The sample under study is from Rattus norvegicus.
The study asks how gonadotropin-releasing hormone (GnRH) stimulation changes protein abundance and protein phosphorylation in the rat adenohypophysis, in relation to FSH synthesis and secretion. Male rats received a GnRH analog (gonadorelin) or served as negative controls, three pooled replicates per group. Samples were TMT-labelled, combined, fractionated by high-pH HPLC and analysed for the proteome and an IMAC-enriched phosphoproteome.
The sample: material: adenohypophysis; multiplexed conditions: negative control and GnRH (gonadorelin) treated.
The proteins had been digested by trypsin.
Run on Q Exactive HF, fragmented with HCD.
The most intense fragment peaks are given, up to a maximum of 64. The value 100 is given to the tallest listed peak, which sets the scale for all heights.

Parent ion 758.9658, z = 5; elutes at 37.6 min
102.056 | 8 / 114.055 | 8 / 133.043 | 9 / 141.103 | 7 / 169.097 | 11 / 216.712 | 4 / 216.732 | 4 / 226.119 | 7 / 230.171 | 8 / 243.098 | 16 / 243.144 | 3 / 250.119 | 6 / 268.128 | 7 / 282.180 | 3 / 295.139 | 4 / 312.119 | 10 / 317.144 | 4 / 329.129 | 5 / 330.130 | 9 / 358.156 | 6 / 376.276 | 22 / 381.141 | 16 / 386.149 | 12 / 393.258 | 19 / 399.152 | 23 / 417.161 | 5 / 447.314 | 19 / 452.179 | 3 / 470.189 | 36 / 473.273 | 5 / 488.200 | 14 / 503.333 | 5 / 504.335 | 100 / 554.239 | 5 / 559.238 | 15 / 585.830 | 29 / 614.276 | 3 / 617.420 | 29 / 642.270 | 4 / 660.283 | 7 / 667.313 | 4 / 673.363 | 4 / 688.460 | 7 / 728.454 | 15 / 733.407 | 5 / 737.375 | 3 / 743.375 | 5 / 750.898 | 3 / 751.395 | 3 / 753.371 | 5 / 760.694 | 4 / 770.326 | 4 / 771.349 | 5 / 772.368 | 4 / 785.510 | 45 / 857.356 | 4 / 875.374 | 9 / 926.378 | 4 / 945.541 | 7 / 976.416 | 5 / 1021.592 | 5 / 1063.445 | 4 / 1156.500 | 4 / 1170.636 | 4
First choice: [+42.0106]-AESSAATQSPSVSSSSSGAEPSTLGGGGGSPGAC[+57.0215]PALGAK[+229.1629] (0.90)
Modified residues: acetylation on the N-terminus, carbamidomethylation on C34 and a TMT 6/10/11-plex tag on K40 | Molecular formula: C151[13C]4H253N44[15N]O63S | Calculated mass: 3789.7802 Da | Matched intensity: 78% | Bonds covered: 16 of 39 | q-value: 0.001 | Protein match: Reticulon-3 (Rtn3, Q6RJR6) | Species: Rattus norvegicus
Matched peaks: {"E immonium": 102.056, "b1": 114.055, "C(cam) immonium": 133.043, "internal PA-CO": 141.103, "internal PA": 169.097, "internal PGA": 226.119, "tag ion": 230.171, "b2": 243.098, "internal PAL": 282.180, "b3-H2O": 312.119, "internal TQS": 317.144, "internal AC[+57.0215]P": 329.129, "b3": 330.130, "y1": 376.276, "internal PGAC[+57.0215]": 386.149, "y6^2": 393.258, "b4-H2O": 399.152, "b4": 417.161, "y2": 447.314, "b5-H2O": 470.189, "y7^2": 473.273, "b5": 488.200, "y3": 504.335, "internal PGAC[+57.0215]PA": 554.239, "b6": 559.238, "y10^2": 585.830, "y4": 617.420, "b7-H2O": 642.270, "b7": 660.283, "y5": 688.460, "b8-H2O": 770.326, "y6": 785.510, "b9": 875.374, "y7": 945.541}